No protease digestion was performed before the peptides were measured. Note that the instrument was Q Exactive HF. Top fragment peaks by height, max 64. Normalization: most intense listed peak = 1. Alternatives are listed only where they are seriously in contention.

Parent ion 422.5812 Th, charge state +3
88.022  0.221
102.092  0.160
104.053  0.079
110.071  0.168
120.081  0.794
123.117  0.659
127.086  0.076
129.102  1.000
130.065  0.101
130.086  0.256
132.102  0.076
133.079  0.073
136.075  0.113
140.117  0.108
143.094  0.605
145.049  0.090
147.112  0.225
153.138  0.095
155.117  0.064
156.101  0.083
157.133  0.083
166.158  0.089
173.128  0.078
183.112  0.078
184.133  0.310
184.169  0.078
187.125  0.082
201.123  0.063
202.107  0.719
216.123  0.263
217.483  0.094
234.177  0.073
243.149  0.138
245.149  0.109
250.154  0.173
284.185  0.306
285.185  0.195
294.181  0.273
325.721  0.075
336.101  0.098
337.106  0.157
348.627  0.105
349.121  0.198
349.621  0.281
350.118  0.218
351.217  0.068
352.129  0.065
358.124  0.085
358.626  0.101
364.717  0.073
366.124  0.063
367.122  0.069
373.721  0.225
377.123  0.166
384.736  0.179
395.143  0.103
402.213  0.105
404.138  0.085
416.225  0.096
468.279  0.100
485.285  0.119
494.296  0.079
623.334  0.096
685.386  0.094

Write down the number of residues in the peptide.
11 residues long.

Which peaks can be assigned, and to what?
104.053 (immonium M), 120.081 (immonium F), 129.102 (y1-H2O), 130.086 (y1-NH3), 147.112 (y1), 183.112 (b2-NH3), 294.181 (y2), 468.279 (y8++), 494.296 (y4), 623.334 (y5)

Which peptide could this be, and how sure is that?
#1 KAMKALESIFK | 99%

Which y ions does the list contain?
y1, y2, y4, y5 and y8.

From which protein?
Dedicator of cytokinesis protein 1 (DOCK1, Q14185), residues 737 to 747.

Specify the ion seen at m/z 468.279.
The peak at m/z 468.279 belongs to y8++, i.e. the last 8 residues (KALESIFK), charge 2+.

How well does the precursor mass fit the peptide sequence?
Error in ppm: +0.3 (calculated m/z 422.5811).